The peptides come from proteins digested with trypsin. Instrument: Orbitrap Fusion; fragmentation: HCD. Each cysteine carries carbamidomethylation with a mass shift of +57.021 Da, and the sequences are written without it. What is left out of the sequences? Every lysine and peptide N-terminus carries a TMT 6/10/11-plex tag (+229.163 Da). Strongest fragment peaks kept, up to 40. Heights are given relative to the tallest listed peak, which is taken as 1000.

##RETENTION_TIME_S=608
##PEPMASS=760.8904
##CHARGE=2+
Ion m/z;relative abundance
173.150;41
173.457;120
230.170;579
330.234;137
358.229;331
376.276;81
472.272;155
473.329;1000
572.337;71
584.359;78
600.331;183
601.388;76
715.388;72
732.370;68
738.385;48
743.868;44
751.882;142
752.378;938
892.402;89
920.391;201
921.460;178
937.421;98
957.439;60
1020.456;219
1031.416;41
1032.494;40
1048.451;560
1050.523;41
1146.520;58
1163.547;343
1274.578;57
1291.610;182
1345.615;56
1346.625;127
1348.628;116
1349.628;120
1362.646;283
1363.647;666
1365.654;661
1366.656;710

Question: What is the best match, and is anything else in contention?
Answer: QNQCCQPK [0.99]

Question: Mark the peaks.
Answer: y1+ at 376.276, y2+ at 473.329, y3+ at 601.388, y7+ at 1163.547, b1+ at 358.229, b2+ at 472.272, b3+ at 600.331, b5+ at 920.391, b6+ at 1048.451, y3-NH3+ at 584.359, y7-NH3+ at 1146.520, b6-NH3+ at 1031.416, a1+ at 330.234, a3+ at 572.337, a5+ at 892.402, a6+ at 1020.456, precursor-H2O++ at 751.882, precursor-NH3++ at 752.378, whole tag at 230.170